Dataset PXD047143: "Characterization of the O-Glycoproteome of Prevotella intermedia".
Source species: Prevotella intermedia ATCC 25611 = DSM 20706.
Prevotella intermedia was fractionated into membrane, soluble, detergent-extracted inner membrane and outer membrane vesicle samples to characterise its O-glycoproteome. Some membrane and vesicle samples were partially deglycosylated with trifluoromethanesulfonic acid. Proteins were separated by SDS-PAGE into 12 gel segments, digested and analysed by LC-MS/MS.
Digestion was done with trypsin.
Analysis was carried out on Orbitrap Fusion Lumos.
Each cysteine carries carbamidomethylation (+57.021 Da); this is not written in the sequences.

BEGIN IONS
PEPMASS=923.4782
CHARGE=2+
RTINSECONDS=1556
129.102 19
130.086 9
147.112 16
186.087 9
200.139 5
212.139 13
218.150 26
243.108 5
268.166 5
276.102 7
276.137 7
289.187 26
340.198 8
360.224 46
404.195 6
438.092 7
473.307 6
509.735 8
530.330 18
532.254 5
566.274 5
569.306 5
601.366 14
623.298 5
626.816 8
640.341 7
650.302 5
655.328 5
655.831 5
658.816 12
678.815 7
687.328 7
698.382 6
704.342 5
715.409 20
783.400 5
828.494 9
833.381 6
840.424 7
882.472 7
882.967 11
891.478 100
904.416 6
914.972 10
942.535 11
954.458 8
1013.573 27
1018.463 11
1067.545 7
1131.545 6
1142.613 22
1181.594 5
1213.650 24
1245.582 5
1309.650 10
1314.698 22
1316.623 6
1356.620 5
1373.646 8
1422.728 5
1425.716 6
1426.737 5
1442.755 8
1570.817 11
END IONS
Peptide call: KM[Oxidation]GAQTAEANINAGIAAAK
Probability correct: 99%
Modified residues: oxidation on M2
Elemental formula: C76H132N24O27S
Precursor mass error: +0.2 ppm
Residues whose order the peaks leave open: K1-M2, G3-A4
Explained peaks: 129.10 y_1-H2O+; 130.09 y_1-NH3+; 147.11 y_1+; 186.09 int AN; 200.14 y_2-H2O+; 212.14 b_2-CH4SO+; 218.15 y_2+; 243.11 int NAG; 276.10 int M[Oxidation]GA; 276.14 b_2+; 289.19 y_3+; 340.20 b_4-CH4SO+; 360.22 y_4+; 404.20 b_4+; 473.31 y_5+; 509.74 b_10++; 530.33 y_6+; 532.25 b_5+; 566.27 b_11++; 569.31 b_6-CH4SO+; 601.37 y_7+; 623.30 b_12++; 640.34 b_7-CH4SO+; 650.30 b_13-NH3++; 658.82 b_13++; 678.82 b_14-NH3++; 687.33 b_14++; 698.38 y_8-NH3+; 704.34 b_7+; 715.41 y_8+; 828.49 y_9+; 833.38 b_8+; 840.42 b_9-CH4SO+; 891.48 p-CH4SO++; 904.42 b_9+; 914.97 p-NH3++; 942.54 y_10+; 954.46 b_10-CH4SO+; 1013.57 y_11+; 1018.46 b_10+; 1067.55 b_11-CH4SO+; 1131.55 b_11+; 1142.61 y_12+; 1181.59 b_12-CH4SO+; 1213.65 y_13+; 1245.58 b_12+; 1309.65 b_14-CH4SO+; 1314.70 y_14+; 1316.62 b_13+; 1356.62 b_14-NH3+; 1373.65 b_14+; 1422.73 b_15-CH4SO+; 1442.76 y_15+; 1570.82 y_17+